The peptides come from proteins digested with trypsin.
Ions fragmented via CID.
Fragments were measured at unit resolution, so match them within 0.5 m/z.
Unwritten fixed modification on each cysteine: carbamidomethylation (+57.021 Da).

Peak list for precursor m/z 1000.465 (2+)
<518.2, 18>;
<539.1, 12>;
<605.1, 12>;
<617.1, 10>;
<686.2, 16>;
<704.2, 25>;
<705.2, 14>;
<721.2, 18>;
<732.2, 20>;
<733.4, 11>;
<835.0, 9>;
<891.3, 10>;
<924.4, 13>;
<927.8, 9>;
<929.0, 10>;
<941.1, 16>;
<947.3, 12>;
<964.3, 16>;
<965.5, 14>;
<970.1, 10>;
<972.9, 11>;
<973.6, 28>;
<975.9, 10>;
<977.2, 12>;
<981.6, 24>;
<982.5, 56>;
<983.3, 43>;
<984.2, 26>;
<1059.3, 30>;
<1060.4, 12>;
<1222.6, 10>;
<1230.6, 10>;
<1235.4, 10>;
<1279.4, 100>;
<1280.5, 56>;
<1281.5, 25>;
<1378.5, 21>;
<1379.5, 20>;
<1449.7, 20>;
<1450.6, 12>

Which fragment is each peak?
y5+ (518.2); y6+ (617.1); y7+ (732.2); y10+ (1059.3); y11+ (1222.6); y12+ (1279.4); y13+ (1378.5); y14+ (1449.7); y17++ (891.3); b7+ (721.2); b9+ (941.1); b6-NH3+ (605.1); b7-NH3+ (704.2); b7-NH3+ isotope (705.2); y7+ isotope (733.4); y10+ isotope (1060.4); y12+ isotope (1280.5); y13+ isotope (1379.5); y14+ isotope (1450.6)

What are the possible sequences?
AFSNMAVGYNNVDVDAANK - 99%

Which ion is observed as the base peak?
m/z 1279.4: y12+, the last 12 residues (GYNNVDVDAANK), charge 1+.

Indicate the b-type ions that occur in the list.
b7 and b9.

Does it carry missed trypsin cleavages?
No, none.

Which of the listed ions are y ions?
y5, y6, y7, y10, y11, y12, y13, y14 and y17.